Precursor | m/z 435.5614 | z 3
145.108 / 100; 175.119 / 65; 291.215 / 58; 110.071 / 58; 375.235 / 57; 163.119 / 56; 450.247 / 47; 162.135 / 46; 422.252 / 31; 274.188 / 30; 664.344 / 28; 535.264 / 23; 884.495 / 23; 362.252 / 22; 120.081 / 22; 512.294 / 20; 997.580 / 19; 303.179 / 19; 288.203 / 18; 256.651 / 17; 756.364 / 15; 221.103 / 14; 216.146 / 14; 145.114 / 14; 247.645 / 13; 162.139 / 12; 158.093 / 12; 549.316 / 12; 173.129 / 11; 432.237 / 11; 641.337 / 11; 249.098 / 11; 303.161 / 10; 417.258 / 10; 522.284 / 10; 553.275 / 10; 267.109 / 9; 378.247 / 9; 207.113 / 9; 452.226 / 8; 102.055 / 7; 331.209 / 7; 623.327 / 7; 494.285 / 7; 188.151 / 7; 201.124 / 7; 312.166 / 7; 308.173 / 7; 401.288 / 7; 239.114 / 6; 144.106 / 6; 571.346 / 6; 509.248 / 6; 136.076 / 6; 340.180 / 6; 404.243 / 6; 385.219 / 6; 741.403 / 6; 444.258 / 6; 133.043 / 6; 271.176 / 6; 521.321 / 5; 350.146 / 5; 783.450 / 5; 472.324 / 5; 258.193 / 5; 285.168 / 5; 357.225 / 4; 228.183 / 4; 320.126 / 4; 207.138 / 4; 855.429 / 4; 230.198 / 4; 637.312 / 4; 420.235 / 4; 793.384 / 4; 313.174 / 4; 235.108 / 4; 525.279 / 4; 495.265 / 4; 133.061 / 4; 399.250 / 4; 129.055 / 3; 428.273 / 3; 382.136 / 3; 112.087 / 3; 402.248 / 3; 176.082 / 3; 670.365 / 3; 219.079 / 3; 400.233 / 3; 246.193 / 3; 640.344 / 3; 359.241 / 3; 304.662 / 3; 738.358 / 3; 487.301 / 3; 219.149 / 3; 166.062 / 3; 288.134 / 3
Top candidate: (itraq4)-ASFVDEHTVR
Certainty: confident
Formula: C54[13C]3H89N16[15N]O18
Calculated mass: 1303.6642 Da
Intensity explained: 57%
Bonds covered: 9 of 9
Source protein: Thioredoxin reductase 2, mitochondrial (Txnrd2, Q9JLT4)
Order not shown by the fragments: none
Peaks accounted for:
175.12: y1
274.19: y2
375.24: y3
512.29: y4
256.65: y4(2+)
641.34: y5
756.36: y6
855.43: y7
216.15: b1
303.18: b2
450.25: b3
549.32: b4
664.34: b5
793.38: b6
158.09: y1-17
357.23: y3-18
494.29: y4-18
495.27: y4-17
247.65: y4-18(2+)
623.33: y5-18
312.17: y5-18(2+)
738.36: y6-18
285.17: b2-18
432.24: b3-18
188.15: a1
422.25: a3
521.32: a4
173.13: int. TV-28
201.12: int. TV
207.11: int. SF-28
221.10: int. HT-18
235.11: int. SF
239.11: int. HT
249.10: int. EH-18
267.11: int. EH
382.14: int. DEH
102.06: E immonium
110.07: H immonium
112.09: R-17 immonium
120.08: F immonium
145.11: cleaved tag

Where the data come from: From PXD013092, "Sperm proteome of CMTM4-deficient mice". The sample originates from Mus musculus. Conditions of this sample: material: sperm; itraq mix: Cmtm4 knockout and wild type. The proteins had been digested by trypsin. Mass spectrometer: Q Exactive.